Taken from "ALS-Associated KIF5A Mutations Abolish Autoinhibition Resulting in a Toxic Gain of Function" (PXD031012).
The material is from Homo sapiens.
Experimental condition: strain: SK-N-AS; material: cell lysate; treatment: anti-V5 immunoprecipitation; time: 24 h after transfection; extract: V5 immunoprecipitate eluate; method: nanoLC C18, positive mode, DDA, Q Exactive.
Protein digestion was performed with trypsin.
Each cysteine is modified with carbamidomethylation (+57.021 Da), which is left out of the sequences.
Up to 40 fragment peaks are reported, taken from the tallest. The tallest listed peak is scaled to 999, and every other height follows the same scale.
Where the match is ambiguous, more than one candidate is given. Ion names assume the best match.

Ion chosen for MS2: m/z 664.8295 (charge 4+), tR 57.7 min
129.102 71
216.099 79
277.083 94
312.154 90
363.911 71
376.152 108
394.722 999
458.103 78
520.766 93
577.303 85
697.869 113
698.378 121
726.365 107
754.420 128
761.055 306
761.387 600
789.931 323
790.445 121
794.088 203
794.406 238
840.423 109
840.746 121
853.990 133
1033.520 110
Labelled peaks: 216.099 internal-SQ; 277.083 b2; 312.154 b3-CH4SO; 376.152 b3; 394.722 y6++; 520.766 y8++; 577.303 y9++; 697.869 y11++; 754.420 y12++; 761.055 y19+++; 761.387 y19+++ isotope; 789.931 y13++; 794.088 y20+++; 853.990 y14++; 1033.520 y17++
Peptide call: M[Oxidation]EVSQEDDKALQLLHDIREQSR, 0.90
Formula: C109H182N34O41S
Theoretical neutral mass: 2655.2922 Da
Bonds covered: 10 of 21
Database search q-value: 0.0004
From protein: Citron Rho-interacting kinase (CIT, O14578)